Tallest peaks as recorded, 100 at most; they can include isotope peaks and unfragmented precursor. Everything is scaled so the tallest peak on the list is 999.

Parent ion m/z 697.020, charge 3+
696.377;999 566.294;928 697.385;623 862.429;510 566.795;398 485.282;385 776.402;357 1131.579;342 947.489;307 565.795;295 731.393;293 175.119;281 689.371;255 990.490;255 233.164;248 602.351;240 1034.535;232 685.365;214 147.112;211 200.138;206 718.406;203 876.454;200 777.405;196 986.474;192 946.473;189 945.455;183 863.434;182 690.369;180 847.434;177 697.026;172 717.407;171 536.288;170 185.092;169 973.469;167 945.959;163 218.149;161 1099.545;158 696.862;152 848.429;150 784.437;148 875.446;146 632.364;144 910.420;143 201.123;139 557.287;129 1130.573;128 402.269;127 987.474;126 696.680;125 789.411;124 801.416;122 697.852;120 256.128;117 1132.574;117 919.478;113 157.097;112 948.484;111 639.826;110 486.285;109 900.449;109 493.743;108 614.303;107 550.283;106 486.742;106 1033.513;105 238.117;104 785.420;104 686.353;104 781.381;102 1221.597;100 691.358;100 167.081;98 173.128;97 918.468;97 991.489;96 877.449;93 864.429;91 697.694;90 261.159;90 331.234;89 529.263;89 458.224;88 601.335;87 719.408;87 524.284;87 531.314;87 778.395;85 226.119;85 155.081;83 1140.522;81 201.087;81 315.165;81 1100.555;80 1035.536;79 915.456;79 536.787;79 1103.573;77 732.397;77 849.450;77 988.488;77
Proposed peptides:
  AKDVDKEEALQMEAEALAK | 99%
Modifications: none
Chemical formula: C88H149N23O33S
Monoisotopic mass: 2088.0409 Da
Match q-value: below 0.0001
Protein: Phosphatidylinositol 4-phosphate 3-kinase C2 domain-containing subunit alpha (PIK3C2A, O00443)
Residues: 23-41
Observed mass: 2088.038 Da
Explained peaks: 147.112 (y1); 218.149 (y2); 331.234 (y3); 402.269 (y4); 531.314 (y5); 602.351 (y6); 731.393 (y7); 862.429 (y8); 990.490 (y9); 1103.573 (y10); 945.455 (y17++); 200.138 (b2); 315.165 (b3); 529.263 (b5); 915.456 (b8); 458.224 (b8++); 986.474 (b9); 493.743 (b9++); 1099.545 (b10); 550.283 (b10++); 614.303 (b11++); 201.123 (y2-NH3); 973.469 (y9-NH3); 486.742 (y9-H2O++); 256.128 (b5-H2O++); 732.397 (y7 isotope); 863.434 (y8 isotope); 945.959 (y17++ isotope); 987.474 (b9 isotope); 991.489 (y9 isotope); 1100.555 (b10 isotope)

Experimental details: Sample origin: Homo sapiens. Sample details: strain: HEK293; material: cell lysate; extract: GFP-Trap affinity pull-down. Cleaved with trypsin. Recorded with HCD fragmentation (instrument: Q Exactive HF-X).